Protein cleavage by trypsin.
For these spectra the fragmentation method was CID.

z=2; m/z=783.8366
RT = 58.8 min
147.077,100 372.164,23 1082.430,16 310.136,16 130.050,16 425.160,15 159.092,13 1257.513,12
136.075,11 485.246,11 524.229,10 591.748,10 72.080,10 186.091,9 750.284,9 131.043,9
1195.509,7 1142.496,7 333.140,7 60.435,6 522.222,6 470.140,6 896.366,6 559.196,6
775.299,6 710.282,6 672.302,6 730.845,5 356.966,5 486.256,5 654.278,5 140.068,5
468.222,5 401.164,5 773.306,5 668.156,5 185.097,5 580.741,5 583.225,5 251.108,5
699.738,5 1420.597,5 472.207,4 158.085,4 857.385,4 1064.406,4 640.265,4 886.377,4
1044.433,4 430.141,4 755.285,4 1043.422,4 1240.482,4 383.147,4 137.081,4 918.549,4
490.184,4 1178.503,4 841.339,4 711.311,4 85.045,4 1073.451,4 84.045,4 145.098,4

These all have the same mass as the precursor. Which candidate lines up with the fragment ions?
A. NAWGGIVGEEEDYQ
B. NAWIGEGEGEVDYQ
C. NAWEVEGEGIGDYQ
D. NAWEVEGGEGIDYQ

B, NAWIGEGEGEVDYQ.

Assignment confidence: 99%
Annotated peaks: 147.077 is y1, 310.136 is y2, 425.160 is y3, 524.229 is y4, 710.282 is y6, 896.366 is y8, 1082.430 is y10, 1195.509 is y11, 186.091 is b2, 372.164 is b3, 485.246 is b4, 857.385 is b8, 1043.422 is b10, 1142.496 is b11, 1257.513 is b12, 1420.597 is b13, 130.050 is y1-17, 1064.406 is y10-18, 1178.503 is y11-17, 468.222 is b4-17, 654.278 is b6-17, 711.311 is b7-17, 1240.482 is b12-17, 401.164 is int. GEVD, 72.080 is imm V, 84.045 is imm E-18, 136.075 is imm Y, 159.092 is imm W, 1044.433 is b10 isotope